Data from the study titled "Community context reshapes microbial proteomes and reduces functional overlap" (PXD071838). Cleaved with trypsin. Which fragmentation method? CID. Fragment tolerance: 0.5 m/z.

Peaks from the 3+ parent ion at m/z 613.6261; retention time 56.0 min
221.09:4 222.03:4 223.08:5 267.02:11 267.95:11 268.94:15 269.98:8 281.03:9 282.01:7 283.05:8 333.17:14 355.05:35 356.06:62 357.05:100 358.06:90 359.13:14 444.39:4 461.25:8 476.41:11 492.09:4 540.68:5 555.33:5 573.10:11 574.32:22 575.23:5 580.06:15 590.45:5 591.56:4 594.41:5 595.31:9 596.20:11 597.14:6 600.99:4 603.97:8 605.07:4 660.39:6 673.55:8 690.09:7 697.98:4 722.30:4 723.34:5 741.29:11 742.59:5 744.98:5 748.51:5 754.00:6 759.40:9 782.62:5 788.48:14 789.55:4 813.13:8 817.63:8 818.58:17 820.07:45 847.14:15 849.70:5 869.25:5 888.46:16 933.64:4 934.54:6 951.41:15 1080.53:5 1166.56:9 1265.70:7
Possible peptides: {"SLDEGASVEYDVIQGEK": "99%"}
Formula: C78H123N19O32 | Calculated mass: 1837.8582 Da | Matched intensity: 31% | Bond coverage: 12 of 16 | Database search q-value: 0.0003 | Organism: Butyrivibrio fibrisolvens | Stretches of unproven order: S1-L2, D3-E4, G5-S7
Matched peaks: {"y_3": 333.17, "y_4": 461.25, "y_8 2+": 476.41, "b_6-H2O": 555.33, "y_5": 574.32, "y_5 iso1": 575.23, "y_10 2+": 590.45, "y_6": 673.55, "b_13 2+": 690.09, "y_13 2+": 697.98, "b_8-H2O": 741.29, "b_14-H2O 2+": 744.98, "b_8": 759.40, "b_15 2+": 782.62, "y_7": 788.48, "y_7 iso1": 789.55, "y_15 2+": 820.07, "b_16 2+": 847.14, "b_9": 888.46, "y_8": 951.41, "y_9": 1080.53, "b_11": 1166.56, "b_12": 1265.70}